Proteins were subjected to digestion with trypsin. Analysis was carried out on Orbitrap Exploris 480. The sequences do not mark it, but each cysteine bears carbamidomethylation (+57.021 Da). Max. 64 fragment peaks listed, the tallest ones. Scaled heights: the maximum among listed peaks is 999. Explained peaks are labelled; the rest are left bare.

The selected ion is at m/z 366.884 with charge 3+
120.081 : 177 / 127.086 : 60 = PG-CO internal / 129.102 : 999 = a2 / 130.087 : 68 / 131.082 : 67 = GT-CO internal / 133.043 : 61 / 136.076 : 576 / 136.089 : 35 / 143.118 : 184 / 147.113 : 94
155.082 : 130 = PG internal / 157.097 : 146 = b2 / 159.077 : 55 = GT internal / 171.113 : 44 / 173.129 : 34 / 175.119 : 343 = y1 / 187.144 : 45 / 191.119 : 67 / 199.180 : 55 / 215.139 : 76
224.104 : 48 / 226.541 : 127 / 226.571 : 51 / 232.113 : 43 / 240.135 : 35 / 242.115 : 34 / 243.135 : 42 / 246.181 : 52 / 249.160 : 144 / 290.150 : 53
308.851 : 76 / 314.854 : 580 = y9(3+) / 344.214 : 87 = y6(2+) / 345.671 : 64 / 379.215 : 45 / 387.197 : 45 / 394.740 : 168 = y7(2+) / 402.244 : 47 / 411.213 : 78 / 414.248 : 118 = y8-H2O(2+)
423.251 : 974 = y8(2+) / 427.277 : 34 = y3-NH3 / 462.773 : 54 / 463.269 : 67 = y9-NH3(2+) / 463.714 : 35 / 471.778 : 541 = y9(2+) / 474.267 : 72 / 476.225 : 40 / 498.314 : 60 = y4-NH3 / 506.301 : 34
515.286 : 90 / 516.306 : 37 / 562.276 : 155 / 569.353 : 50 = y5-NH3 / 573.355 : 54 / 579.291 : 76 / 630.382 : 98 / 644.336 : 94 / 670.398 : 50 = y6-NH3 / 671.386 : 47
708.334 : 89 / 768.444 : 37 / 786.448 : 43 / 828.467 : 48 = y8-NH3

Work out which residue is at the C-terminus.
Arginine, written R.

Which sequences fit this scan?
GVPGTTAAIRR
Posterior probability: 99%
Next best: none close